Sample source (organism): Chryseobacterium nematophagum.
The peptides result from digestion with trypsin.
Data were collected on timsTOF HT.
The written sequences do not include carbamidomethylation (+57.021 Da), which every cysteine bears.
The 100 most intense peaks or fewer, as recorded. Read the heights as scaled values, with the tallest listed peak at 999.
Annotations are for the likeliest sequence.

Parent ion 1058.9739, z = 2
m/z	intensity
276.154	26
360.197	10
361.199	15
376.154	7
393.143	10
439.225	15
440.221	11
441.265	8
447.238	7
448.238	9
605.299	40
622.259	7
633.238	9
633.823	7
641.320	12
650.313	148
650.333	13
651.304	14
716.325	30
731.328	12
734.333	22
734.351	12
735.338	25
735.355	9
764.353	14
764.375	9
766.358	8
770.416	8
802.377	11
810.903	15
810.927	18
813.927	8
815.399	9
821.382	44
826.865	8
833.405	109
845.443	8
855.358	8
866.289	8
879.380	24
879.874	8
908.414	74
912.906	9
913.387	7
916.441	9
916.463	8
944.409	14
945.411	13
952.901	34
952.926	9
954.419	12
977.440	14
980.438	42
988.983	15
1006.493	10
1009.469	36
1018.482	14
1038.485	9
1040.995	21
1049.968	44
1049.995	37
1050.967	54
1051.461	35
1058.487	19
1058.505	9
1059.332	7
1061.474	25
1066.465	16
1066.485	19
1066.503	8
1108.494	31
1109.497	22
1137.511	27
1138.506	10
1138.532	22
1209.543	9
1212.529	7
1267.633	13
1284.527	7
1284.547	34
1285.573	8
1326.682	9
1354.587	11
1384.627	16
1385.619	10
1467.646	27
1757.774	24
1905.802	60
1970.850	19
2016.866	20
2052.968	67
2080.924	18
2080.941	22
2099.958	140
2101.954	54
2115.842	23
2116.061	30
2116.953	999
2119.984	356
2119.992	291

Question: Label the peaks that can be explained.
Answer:
2116.95	prec
650.31	y5
833.41	b8
908.41	y8
821.38	y7
1049.97	prec-H2O^2
980.44	b9
605.30	b6
1009.47	y9
1284.55	y12
952.90	y18^2
1108.49	b11
716.33	b7-H2O
1467.65	b15
1137.51	y11
276.15	y2
879.38	y17^2
1757.77	y17
734.33	b7
1109.50	b11 isotope
1066.49	y10
1970.85	b19
439.23	y3
764.35	y6
944.41	y18-NH3^2
1138.51	y11 isotope
360.20	b3
393.14	internal M(+15.99)SGT
1209.54	b12
815.40	b8-H2O
916.44	b9-CH4SO
826.87	y16-H2O^2
376.15	internal EVM(+15.99)

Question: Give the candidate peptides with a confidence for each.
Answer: VIM(+15.99)SGTEVM(+15.99)AGTSGNPNYEK
Confidence: firm

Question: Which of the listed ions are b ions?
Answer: b3, b6, b7, b8, b9, b11, b12, b15 and b19.

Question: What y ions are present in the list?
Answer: y2, y3, y5, y6, y7, y8, y9, y10, y11, y12, y17 and y18.

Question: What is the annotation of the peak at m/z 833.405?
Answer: You are looking at b8 at m/z 833.405, which corresponds to the first 8 residues (VIMSGTEV), charge 1+.